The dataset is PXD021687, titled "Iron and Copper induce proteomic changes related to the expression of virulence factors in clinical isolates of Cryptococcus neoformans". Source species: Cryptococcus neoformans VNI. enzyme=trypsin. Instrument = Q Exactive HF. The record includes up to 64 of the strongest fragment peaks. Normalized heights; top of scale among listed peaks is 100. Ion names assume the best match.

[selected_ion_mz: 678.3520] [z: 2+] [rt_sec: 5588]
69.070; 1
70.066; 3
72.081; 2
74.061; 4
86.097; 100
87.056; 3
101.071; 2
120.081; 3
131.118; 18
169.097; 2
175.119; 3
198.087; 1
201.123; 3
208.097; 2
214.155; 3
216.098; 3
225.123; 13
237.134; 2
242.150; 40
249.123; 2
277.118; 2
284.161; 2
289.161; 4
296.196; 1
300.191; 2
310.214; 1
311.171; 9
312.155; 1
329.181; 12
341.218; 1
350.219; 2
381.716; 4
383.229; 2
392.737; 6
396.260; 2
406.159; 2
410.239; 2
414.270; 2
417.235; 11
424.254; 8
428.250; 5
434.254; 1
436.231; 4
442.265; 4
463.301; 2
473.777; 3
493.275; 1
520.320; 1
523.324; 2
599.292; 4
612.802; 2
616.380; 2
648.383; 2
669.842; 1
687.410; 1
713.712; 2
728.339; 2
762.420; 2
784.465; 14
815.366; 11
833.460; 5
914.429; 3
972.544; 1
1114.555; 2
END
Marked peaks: 175.119: y1+ +R; 289.161: y3+ +GG; 436.231: y4+ +F; 599.292: y5+ +Y; 728.339: y6+ +E; 815.366: y7+ +S; 914.429: y8+ +V; 1114.555: y10+ +SL; 242.150: b2+ +IQ; 329.181: b3+ +S; 442.265: b4+ +L; 612.802: y11-H2O++; 225.123: b2-NH3+; 311.171: b3-H2O+; 312.155: b3-NH3+; 424.254: b4-H2O+; 523.324: b5-H2O+; 214.155: a2+; 414.270: a4+; 669.842: parent-NH3++; 198.087: internal-QS-H2O; 201.123: internal-SL; 216.098: internal-QS; 300.191: internal-SLV; 428.250: internal-QSLV; 72.081: Imm-V; 86.097: Imm-L/I; 101.071: Imm-Q; 120.081: Imm-F
Suggested sequence: IQSLVSEYFGGR
Match confidence: 0.99
Runners-up: -
Mods: none; Formula: C61H94N16O19; Monoisotopic mass: 1354.6881 Da; Matched intensity: 69%; From protein: non-chaperonin molecular chaperone ATPase (CNAG_00334, J9VEL7); Location: 350-361; Species: Cryptococcus neoformans; Precursor neutral mass: 1354.689 Da; Residues whose order the peaks leave open: I1-Q2
Likely interfering peptide: HVILGQNAILSTPAGSALIR (3+), giving 237.134: b2+; 350.219: b3+; 463.301: b4+; 520.320: b5+; 616.380: y6+; 648.383: b6+; 687.410: y7+; 762.420: b7+; 784.465: y8+; 833.460: b8+; 972.544: y10+